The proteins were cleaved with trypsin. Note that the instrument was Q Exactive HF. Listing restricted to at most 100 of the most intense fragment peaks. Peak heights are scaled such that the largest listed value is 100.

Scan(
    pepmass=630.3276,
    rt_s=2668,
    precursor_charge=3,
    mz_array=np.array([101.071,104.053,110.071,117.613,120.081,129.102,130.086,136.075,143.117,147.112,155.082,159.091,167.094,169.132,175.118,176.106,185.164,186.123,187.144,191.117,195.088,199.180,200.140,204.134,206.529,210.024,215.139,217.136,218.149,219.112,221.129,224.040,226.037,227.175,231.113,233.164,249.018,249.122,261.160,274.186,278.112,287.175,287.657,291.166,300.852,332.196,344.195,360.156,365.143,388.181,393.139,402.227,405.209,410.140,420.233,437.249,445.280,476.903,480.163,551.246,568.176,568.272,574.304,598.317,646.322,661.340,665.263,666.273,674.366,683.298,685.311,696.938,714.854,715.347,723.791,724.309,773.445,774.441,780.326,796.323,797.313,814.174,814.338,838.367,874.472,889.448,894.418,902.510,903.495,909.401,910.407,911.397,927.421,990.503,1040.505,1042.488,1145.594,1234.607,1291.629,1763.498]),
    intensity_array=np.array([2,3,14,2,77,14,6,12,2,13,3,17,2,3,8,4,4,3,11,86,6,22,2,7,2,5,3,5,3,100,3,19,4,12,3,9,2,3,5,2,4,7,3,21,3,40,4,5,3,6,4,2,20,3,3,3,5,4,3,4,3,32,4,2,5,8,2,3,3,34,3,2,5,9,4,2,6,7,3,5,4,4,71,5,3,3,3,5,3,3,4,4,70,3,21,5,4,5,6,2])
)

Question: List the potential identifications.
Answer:
  FTIVHGPFSELSHYVR - 0.99

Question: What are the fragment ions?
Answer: 110.071 = Imm-H; 120.081 = Imm-F; 136.075 = Imm-Y; 175.118 = y1; 221.129 = a2; 231.113 = b2-H2O; 249.122 = b2; 274.186 = y2; 287.657 = y4++; 344.195 = b3-H2O; 437.249 = y3; 574.304 = y4; 646.322 = y11++; 661.340 = y5; 714.854 = y12++; 990.503 = y8; 1234.607 = y10; 1291.629 = y11
Probably co-isolated: AFILMDYNSGK (2+), giving 147.112 = y1; 204.134 = y2; 219.112 = b2; 291.166 = y3; 332.196 = b3; 405.209 = y4; 445.280 = b4; 568.272 = y5; 683.298 = y6; 814.338 = y7; 927.421 = y8; 1040.505 = y9